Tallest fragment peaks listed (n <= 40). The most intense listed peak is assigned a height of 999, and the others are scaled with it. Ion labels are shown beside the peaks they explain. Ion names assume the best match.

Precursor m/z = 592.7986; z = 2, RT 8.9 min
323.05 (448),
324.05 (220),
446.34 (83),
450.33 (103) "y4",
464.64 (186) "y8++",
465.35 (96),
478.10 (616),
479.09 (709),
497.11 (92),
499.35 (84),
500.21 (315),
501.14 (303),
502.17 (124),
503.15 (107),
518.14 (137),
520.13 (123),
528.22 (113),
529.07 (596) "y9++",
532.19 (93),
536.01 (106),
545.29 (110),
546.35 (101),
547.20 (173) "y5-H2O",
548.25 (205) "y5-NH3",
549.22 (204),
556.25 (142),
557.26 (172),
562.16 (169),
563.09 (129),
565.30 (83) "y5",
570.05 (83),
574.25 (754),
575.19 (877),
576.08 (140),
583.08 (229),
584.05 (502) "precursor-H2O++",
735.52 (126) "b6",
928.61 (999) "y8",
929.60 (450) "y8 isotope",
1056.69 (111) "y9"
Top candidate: KKPHEDESSK
Estimated confidence: 95%
Modifications: none
Cleavages seen: 4 of 9
Protein: Protein translocase subunit SecA (secA, Q6MUE3)
Observed mass: 1183.583 Da

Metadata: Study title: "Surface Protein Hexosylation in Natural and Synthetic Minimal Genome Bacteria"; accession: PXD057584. Species in the dataset: Mycoplasmoides genitalium G37 and Mycoplasma mycoides subsp. capri str. GM12. Recorded for this sample: strain: JCVI-Syn3A; material: membrane-enriched cell fraction; genotype: synthetic minimal genome; medium: SP4 medium with 3 mg/mL maltose; time: stationary phase; extract: trypsin/Lys-C digest, C18 cleanup. Digestion: trypsin. For these measurements the instrument was LTQ Orbitrap Velos Pro. Fragment masses are of low resolution, good to about 0.5 m/z.